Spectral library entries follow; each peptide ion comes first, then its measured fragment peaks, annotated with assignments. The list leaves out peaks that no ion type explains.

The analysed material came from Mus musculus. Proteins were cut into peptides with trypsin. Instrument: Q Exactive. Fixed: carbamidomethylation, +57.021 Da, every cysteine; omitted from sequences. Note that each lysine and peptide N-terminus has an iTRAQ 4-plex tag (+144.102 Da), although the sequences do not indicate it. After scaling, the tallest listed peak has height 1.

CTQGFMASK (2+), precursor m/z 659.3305
<pre>
133.043 | 0.18 [imm(C(cam))],
145.109 | 0.64 [cleaved tag],
230.113 | 0.14 [internal-TQ],
277.145 | 0.55 [a1],
291.215 | 0.91 [y1],
305.140 | 0.58 [b1],
360.237 | 0.10 [y2-H2O],
378.191 | 0.10 [a2],
378.247 | 1.00 [y2],
406.186 | 0.13 [b2],
449.284 | 0.62 [y3],
506.251 | 0.10 [a3],
534.246 | 0.21 [b3],
580.324 | 0.53 [y4],
591.269 | 0.35 [b4],
710.342 | 0.18 [a5],
727.393 | 0.21 [y5],
738.338 | 0.33 [b5],
784.415 | 0.64 [y6],
869.377 | 0.14 [b6],
895.443 | 0.17 [y7-NH3],
912.478 | 0.13 [y7],
940.416 | 0.11 [b7],
1013.521 | 0.30 [y8]
</pre>
Estimated confidence: confident, 99%

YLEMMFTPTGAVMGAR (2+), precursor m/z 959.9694
<pre>
120.081 | 0.05 [imm(F)],
136.076 | 0.16 [imm(Y)],
145.109 | 0.42 [cleaved tag],
158.092 | 0.07 [y1-NH3],
175.119 | 0.32 [y1],
181.097 | 0.15 [internal-TP-H2O],
199.108 | 0.05 [internal-TP],
228.134 | 0.04 [internal-GAV],
230.114 | 0.03 [internal-TGA],
238.118 | 0.06 [internal-PTG-H2O],
243.133 | 0.04 [internal-LE],
246.156 | 0.04 [y2],
256.129 | 0.08 [internal-PTG],
263.088 | 0.03 [internal-MM],
280.178 | 0.17 [a1],
286.151 | 0.07 [y3-NH3],
303.177 | 0.07 [y3],
308.172 | 0.56 [b1],
327.166 | 0.26 [internal-PTGA],
374.174 | 0.04 [internal-LEM],
393.262 | 0.05 [a2],
417.191 | 0.09 [y4-NH3],
421.256 | 0.20 [b2],
426.234 | 0.15 [internal-PTGAV],
434.218 | 0.07 [y4],
522.305 | 0.16 [a3],
533.286 | 0.04 [y5],
550.299 | 1.00 [b3],
557.274 | 0.07 [internal-PTGAVM],
653.347 | 0.08 [a4],
661.347 | 0.08 [y7],
681.340 | 0.44 [b4],
812.379 | 0.10 [b5],
842.420 | 0.08 [y9-NH3],
859.445 | 0.44 [y9],
1107.560 | 0.25 [y11],
1238.603 | 0.22 [y12],
1369.643 | 0.14 [y13],
1498.685 | 0.08 [y14],
1611.769 | 0.06 [y15]
</pre>
Estimated confidence: confident, 99%

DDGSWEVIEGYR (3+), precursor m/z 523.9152
<pre>
102.055 | 0.16 [imm(E)],
136.076 | 0.36 [imm(Y)],
145.109 | 0.17 [cleaved tag],
158.092 | 0.15 [y1-NH3],
159.092 | 0.55 [imm(W)],
175.119 | 0.48 [y1],
215.139 | 0.08 [internal-IE-CO],
243.134 | 0.07 [internal-IE],
260.136 | 0.11 [b1],
321.156 | 0.13 [y2-NH3],
338.182 | 0.07 [y2],
375.163 | 0.22 [b2],
378.176 | 0.13 [y3-NH3],
395.204 | 0.80 [y3],
432.185 | 0.18 [b3],
491.222 | 0.15 [a4],
501.207 | 0.48 [b4-H2O],
506.236 | 0.18 [y4-H2O],
507.217 | 0.09 [y4-NH3],
519.217 | 0.66 [b4],
637.331 | 1.00 [y5],
677.300 | 0.25 [a5],
687.286 | 0.22 [b5-H2O],
705.292 | 0.43 [b5],
736.399 | 0.48 [y6],
806.345 | 0.15 [a6],
816.329 | 0.13 [b6-H2O],
834.340 | 0.93 [b6],
865.441 | 0.14 [y7],
933.406 | 0.15 [b7]
</pre>
Estimated confidence: confident, 99%